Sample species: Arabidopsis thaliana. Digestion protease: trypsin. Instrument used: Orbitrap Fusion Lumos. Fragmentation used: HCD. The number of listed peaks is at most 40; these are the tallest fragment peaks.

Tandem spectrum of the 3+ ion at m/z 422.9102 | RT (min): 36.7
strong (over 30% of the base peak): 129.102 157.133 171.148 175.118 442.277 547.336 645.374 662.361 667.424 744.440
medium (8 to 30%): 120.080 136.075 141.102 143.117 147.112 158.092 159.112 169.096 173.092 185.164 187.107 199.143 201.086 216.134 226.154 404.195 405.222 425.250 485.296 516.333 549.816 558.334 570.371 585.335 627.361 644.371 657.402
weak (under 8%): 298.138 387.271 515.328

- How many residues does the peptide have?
  A total of 12 residues.

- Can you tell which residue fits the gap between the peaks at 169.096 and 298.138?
  The spacing of 129.042 matches glutamate (E), whose residue mass is 129.043.

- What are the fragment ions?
    141.102 a2
  158.092 y1-NH3
  169.096 b2
  175.118 y1
  298.138 b3
  425.250 y4-NH3
  442.277 y4
  485.296 y9^2+
  549.816 y10^2+
  570.371 y5
  585.335 y11^2+
  667.424 y6

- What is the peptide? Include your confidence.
  PAESSKPKPGIR (prob. 99%)

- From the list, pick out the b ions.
  b2 and b3.